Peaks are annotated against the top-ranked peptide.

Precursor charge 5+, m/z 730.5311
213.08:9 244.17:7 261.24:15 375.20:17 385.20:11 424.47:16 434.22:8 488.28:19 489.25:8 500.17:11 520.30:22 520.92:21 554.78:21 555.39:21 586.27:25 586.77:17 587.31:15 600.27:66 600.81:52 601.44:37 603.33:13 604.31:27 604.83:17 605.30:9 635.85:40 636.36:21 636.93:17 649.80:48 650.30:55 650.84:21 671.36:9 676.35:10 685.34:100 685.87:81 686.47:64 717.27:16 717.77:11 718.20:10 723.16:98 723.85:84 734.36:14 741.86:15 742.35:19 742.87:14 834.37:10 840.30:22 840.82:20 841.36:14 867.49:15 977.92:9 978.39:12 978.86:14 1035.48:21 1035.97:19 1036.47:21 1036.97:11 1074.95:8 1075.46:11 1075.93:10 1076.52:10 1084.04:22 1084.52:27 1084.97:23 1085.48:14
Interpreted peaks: y2 +NK (261.24) | y3 +N (375.20) | y4 +I (488.28) | y5 +D (603.33) | y6 +M (734.36) | y9^2+ +NLF (554.78) | y17^2+ (978.39) | y18^2+ +N[Deamidated] (1035.48) | y19^2+ +P (1084.04) | y19^3+ (723.16) | b7 (867.49) | b7^2+ (434.22) | b9^2+ +GD (520.30) | b11^2+ +C[Carbamidomethyl]V (649.80) | b12^2+ +A (685.34) | b20^2+ (1084.97) | y2-NH3 (244.17) | y5-NH3 (586.27) | y19-H2O^2+ (1074.95) | b10^2+ or b5-NH3 (600.27) | y4 isotope (489.25)
Candidate: ERFPSLHGDC[Carbamidomethyl]VALPN[Deamidated]GDDGEC[Carbamidomethyl]RGNLFMDINNK
Posterior probability: 90%
Mods: carbamidomethylation on C10, deamidation on N15 and carbamidomethylation on C21; Calculated monoisotopic mass: 3647.6192 Da; Precursor mass error: -0.0 ppm; Intensity explained: 38%; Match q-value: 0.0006; Measured neutral mass: 3647.619 Da; Order taken from the database: E1-H7, G8-D9, C10-V11, G16-E20, C21-G23, N24-F26, N31-K32

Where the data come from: The origin of the sample is Mus musculus. The enzyme used for digestion was trypsin. Expect fragment mass errors of up to 0.5 m/z.